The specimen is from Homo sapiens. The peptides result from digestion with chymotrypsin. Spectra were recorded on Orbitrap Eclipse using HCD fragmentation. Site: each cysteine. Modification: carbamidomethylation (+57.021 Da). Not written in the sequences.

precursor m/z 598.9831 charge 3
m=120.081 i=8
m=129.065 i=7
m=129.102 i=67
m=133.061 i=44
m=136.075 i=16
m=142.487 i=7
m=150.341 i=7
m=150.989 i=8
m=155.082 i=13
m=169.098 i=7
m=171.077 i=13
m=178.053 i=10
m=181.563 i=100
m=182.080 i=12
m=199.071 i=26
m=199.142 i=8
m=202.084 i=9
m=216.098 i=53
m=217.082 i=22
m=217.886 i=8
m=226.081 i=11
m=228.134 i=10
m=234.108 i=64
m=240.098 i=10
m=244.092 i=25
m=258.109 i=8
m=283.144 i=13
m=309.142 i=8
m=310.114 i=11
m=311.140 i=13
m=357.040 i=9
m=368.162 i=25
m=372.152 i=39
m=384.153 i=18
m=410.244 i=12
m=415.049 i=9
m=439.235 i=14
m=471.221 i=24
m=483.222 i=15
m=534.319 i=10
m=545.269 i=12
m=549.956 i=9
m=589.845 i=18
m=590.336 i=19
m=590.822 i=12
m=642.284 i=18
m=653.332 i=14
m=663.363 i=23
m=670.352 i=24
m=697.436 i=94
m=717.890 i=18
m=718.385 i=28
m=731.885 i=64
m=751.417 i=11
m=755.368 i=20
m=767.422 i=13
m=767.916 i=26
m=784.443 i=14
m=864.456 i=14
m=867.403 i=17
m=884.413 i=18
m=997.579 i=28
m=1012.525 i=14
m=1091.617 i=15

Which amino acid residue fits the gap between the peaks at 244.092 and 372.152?
It works out to 128.060, which fits glutamine (Q) (residue mass 128.059).

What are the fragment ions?
y1+ +N 133.061, y2+ +T 234.108, y6+ 642.284, y7+ +L 755.368, y8+ +E 884.413, b2+ +NE 244.092, b3+ +Q 372.152, b4+ +V 471.221, b6+ +KA 670.352, b12++ 663.363, b13++ +H 731.885, y2-NH3+ 217.082, y14-H2O++ 767.422, y14-NH3++ 767.916, b2-H2O+ 226.081, b6-NH3+ 653.332, a2+ 216.098, GDH internal 310.114

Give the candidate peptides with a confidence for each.
  NEQVKAIKELGDHVTN (0.99)

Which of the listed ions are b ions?
b2, b3, b4, b6, b12 and b13.